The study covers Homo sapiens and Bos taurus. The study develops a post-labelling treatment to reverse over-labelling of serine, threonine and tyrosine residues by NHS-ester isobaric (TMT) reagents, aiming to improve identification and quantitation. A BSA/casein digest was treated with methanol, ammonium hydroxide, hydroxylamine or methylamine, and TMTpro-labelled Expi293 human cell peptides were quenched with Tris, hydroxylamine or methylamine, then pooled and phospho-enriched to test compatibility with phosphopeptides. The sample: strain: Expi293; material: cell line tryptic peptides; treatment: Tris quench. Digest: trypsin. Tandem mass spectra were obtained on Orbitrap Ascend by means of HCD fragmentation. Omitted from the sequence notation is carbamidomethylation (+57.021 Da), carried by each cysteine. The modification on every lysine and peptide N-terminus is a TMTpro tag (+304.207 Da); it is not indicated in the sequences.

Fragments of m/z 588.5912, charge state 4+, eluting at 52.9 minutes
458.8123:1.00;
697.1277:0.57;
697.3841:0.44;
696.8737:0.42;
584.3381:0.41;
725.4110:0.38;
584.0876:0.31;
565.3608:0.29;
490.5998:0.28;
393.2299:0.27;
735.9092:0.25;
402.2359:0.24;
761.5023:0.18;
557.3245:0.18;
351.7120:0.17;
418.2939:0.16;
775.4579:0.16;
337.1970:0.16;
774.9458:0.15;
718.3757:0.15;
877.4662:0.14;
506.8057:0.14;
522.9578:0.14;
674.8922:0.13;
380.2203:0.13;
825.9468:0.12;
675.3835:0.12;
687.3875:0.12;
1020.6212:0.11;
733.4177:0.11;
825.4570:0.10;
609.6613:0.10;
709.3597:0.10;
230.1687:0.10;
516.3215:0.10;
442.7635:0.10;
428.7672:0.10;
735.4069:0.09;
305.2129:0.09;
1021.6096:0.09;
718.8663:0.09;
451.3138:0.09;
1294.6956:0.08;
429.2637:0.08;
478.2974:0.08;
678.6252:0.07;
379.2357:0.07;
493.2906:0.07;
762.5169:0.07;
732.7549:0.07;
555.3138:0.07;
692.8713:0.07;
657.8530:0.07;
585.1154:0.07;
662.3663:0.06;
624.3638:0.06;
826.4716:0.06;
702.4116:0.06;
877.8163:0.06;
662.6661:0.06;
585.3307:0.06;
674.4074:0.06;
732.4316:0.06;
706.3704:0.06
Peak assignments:
305.21 whole tag
351.71 b3 2+
393.23 b4-H2O 2+
402.24 b4 2+
418.29 b1
442.76 b5-H2O 2+
451.31 y1
458.81 y5 2+
493.29 b6-H2O 2+
516.32 y6 2+
565.36 b2
584.09 p-H2O 4+
584.34 p-NH3 4+
624.36 y8 2+
674.89 y9 2+
702.41 b3
709.36 b10-H2O 2+
718.38 b10 2+
725.41 y10 2+
774.95 y11 2+
825.46 y12 2+
Sequence: IFHTVTTTDDPVIRK
Estimated probability: 0.99
Other possibilities: none
Mods: only the fixed ones | Elemental formula: C94[13C]14H177N23[15N]4O30 | Monoisotopic mass: 2350.3506 Da | Explained intensity: 44% | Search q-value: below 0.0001 | Neutral mass: 2350.336 Da